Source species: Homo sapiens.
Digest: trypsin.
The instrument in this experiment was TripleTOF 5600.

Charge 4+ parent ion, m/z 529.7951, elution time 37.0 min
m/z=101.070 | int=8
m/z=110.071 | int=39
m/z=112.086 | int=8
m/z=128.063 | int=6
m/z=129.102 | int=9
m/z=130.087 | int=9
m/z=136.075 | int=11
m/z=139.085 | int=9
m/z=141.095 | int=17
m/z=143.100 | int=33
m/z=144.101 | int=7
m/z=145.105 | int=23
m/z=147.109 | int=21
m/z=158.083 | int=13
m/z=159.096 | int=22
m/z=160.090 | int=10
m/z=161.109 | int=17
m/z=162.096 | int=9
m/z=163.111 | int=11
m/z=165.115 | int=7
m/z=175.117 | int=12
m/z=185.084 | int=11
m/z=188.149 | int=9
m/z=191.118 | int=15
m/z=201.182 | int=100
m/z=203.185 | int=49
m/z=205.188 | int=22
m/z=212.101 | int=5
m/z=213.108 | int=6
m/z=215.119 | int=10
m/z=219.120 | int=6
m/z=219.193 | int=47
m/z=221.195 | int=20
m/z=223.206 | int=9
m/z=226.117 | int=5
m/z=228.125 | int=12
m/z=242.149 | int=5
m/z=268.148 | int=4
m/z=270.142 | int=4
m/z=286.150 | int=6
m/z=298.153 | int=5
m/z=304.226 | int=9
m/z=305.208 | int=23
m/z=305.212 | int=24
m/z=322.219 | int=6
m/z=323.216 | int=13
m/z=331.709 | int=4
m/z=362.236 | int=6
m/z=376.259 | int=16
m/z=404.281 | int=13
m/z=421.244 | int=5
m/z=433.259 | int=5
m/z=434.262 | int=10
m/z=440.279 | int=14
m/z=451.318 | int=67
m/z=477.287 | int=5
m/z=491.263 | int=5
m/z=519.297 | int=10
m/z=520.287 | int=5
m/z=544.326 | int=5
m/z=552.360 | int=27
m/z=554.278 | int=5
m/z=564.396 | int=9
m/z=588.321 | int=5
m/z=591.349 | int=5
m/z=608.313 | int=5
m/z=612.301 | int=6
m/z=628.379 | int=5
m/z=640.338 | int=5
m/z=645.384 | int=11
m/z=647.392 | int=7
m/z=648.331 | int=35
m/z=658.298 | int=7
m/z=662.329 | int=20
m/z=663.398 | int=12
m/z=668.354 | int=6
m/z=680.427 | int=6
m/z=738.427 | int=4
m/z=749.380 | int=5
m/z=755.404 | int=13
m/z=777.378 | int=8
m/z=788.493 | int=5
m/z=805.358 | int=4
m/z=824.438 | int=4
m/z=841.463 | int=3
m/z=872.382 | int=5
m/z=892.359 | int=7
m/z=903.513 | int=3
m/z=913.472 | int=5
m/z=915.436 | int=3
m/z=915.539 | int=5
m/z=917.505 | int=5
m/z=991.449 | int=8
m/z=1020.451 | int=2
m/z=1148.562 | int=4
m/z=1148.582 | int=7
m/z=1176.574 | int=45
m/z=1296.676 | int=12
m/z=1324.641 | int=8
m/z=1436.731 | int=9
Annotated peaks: 451.32 [y1], 552.36 [y2], 680.43 [y3], 404.28 [b1], 777.38 [b4], 1176.57 [b7], 662.33 [b8^2+], 1436.73 [b9], 663.40 [y3-NH3], 331.71 [y3-H2O^2+], 519.30 [y6-NH3^2+], 1148.58 [a7], 101.07 [Q immonium], 112.09 [R-NH3 immonium], 305.21 [cleaved tag]
Proposed sequence: [iTRAQ8plex]-VDEERENFLQTK[iTRAQ8plex]
Probability: 0.99
PTMs: an iTRAQ 8-plex tag on the N-terminus and an iTRAQ 8-plex tag on K12
Molecular formula: C78[13C]14H150N24[15N]2O30
Calculated mass: 2115.1422 Da
Precursor mass error: +4.3 ppm
Matched intensity: 21%
Backbone bonds with an ion: 7 of 11
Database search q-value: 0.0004
Order taken from the database: D2-E4, R5-N7